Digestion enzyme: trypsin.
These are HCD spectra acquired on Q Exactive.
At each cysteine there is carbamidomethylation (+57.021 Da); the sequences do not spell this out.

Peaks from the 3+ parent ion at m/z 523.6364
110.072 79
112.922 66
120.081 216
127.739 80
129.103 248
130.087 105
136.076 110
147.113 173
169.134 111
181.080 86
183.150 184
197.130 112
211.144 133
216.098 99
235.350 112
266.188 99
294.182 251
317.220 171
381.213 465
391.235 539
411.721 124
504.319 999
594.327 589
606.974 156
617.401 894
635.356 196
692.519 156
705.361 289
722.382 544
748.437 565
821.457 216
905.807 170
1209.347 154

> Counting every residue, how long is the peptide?
The peptide has 14 residues.

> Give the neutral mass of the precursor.
1567.887 Da; that is (m/z − 1.00728) times 3.

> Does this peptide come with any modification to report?
Modifications to report: none.

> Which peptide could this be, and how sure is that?
IPPPVIMVQNVSFK (99%)

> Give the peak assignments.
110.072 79 n/a
112.922 66 n/a
120.081 216 imm F
127.739 80 n/a
129.103 248 y1-H2O
130.087 105 y1-NH3
136.076 110 n/a
147.113 173 y1
169.134 111 internal PV-CO
181.080 86 n/a
183.150 184 a2
197.130 112 internal PV
211.144 133 b2
216.098 99 n/a
235.350 112 n/a
266.188 99 n/a
294.182 251 y2
317.220 171 n/a
381.213 465 y3
391.235 539 internal PPPV
411.721 124 n/a
504.319 999 b5
594.327 589 y5
606.974 156 n/a
617.401 894 b6
635.356 196 internal PPPVIM
692.519 156 n/a
705.361 289 y6-NH3
722.382 544 y6
748.437 565 b7
821.457 216 y7
905.807 170 n/a
1209.347 154 n/a

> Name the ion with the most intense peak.
For m/z 504.319, the assignment is b5: the first 5 residues (IPPPV), charge 1+.

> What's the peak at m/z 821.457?
The peak at m/z 821.457 belongs to y7, i.e. the last 7 residues (VQNVSFK), charge 1+.